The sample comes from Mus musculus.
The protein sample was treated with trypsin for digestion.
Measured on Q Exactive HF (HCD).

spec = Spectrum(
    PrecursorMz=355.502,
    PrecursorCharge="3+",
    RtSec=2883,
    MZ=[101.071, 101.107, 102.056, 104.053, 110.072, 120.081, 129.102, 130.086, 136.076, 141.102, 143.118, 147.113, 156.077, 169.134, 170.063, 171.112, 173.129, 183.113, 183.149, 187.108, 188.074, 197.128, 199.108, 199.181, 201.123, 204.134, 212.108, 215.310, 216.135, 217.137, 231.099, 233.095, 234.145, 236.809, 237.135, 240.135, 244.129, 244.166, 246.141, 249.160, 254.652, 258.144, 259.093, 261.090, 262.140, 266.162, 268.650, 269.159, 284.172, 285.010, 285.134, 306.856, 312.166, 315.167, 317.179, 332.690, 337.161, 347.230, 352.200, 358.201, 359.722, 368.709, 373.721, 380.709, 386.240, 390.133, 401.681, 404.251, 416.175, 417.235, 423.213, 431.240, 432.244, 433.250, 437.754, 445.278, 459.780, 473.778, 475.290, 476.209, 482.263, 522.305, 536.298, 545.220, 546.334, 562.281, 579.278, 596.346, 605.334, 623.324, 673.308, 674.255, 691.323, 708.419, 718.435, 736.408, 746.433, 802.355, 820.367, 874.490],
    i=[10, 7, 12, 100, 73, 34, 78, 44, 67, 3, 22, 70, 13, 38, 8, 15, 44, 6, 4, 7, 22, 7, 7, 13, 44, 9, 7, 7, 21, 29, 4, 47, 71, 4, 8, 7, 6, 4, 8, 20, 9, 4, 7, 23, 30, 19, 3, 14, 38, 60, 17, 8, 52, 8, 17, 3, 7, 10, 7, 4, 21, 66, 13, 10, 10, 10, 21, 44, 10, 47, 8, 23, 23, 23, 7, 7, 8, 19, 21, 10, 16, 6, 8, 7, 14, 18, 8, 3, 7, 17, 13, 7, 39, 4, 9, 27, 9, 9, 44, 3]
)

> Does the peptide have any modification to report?
None to report.

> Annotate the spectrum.
101.107: imm K, 102.056: imm E, 104.053: imm M, 110.072: imm H, 120.081: imm F, 129.102: y1-H2O, 130.086: y1-NH3, 147.113: y1, 217.137: a2, 266.162: y2-H2O, 284.172: y2, 337.161: y5-H2O 2+, 390.133: int. MEE, 401.681: y6-H2O 2+, 416.175: int. MFH, 431.240: y3, 476.209: y7 2+, 545.220: int. EMFH, 562.281: y4, 673.308: y5-H2O, 691.323: y5, 802.355: y6-H2O, 820.367: y6

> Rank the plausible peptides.
IMEEMFHK
Est. probability: 99%
Looks chimeric with: TVHERIPLAGLSK, 4+, precursor 355.96. Ions: 201.123: b2, 234.145: y2, 347.230: y3, 404.251: y4, 475.290: y5, 623.324: b5, 736.408: b6